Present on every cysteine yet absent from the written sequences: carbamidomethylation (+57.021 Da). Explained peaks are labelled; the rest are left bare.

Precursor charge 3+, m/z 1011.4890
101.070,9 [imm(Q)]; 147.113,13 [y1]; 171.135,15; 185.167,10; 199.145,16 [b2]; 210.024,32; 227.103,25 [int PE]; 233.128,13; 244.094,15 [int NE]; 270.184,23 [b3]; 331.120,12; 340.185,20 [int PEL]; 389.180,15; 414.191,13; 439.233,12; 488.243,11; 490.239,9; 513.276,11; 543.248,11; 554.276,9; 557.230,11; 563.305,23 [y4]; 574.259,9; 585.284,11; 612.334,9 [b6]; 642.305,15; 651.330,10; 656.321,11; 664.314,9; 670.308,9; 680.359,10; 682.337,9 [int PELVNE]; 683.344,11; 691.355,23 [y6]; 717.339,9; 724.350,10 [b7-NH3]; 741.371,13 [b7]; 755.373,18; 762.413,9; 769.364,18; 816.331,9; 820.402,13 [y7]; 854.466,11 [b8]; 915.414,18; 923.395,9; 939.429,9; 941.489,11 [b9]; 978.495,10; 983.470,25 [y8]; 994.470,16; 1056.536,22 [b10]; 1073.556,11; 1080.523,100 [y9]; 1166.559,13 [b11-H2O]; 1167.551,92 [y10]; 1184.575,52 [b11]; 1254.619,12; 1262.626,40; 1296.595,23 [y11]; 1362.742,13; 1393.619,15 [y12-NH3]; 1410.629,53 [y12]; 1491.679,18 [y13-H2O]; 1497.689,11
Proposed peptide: VVAVNEELSDQPELVNESPYEGAWMVK (prob. 99%)
Formula: C134H206N32O46S
Calculated monoisotopic mass: 3031.4485 Da
Error: -1.1 ppm
Matched intensity: 57%
Bonds covered: 17 of 26
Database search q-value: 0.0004
Protein: Glycine cleavage system H protein (gcvH, Q6HBR6)
Protein positions: 76-102
Species: Bacillus thuringiensis
Residues the ladder does not order: V4-E6, P12-V15, G22-A23, W24-V26

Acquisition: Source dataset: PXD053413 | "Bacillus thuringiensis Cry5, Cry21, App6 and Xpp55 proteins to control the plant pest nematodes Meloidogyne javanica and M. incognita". Species: Bacillus thuringiensis. Proteolysis: trypsin. Acquisition instrument: TripleTOF 6600.